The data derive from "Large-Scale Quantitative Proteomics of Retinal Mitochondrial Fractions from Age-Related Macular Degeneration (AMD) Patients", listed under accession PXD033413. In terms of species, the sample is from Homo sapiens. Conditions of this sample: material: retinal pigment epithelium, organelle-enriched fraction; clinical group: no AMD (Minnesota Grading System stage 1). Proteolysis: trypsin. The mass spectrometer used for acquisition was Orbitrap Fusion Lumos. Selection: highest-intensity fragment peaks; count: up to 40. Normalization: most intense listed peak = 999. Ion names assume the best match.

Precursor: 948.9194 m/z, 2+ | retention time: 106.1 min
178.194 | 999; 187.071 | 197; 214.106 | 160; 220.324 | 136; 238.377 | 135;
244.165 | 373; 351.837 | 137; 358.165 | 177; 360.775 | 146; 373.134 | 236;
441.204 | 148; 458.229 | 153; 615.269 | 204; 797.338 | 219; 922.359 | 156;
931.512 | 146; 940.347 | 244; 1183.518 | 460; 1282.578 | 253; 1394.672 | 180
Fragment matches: y10 = 1183.518, y2 = 244.165, y11 = 1282.578, b4 = 373.134, y6 = 797.338, b6 = 615.269
Best hit: AGEDLEVSEGLMC[+57.0215]FDPK (confidence 0.90)
Formula: C80H125N19O30S2
Mass error: -2.0 ppm
From protein: Activating signal cointegrator 1 complex subunit 3 (ASCC3, Q8N3C0)
Location: 354-370
Organism: Homo sapiens
Observed mass: 1895.824 Da